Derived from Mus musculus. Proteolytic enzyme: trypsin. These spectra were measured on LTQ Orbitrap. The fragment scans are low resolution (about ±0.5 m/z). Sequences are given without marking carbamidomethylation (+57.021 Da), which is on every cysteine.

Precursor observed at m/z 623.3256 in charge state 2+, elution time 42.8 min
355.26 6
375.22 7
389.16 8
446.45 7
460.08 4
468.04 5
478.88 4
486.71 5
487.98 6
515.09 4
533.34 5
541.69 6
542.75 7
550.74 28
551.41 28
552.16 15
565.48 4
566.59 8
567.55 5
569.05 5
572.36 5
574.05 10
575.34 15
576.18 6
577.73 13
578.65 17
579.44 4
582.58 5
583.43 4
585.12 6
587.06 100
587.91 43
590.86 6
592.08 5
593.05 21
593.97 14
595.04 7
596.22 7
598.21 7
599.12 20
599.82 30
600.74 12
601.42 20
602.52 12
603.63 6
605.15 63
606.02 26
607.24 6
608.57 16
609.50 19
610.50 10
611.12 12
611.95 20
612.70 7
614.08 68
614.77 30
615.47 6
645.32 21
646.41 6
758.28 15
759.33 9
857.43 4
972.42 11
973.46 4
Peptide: LCDVLAQAGHR(+6.02) (confidence 0.99)
PTMs: a heavy SILAC label on R11; Bond coverage: 6 of 10; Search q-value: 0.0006; Neutral mass: 1244.637 Da; Order not fixed by the main ion series: L1-C2, Q7-A8, G9-R11
Peak labels: y3 (375.22); b3 (389.16); y5 (574.05); b5 (601.42); precursor-18^2 (614.08); y6 (645.32); y6 13C (646.41); y7 (758.28); y7 13C (759.33); y8 (857.43); y9 (972.42); y9 13C (973.46)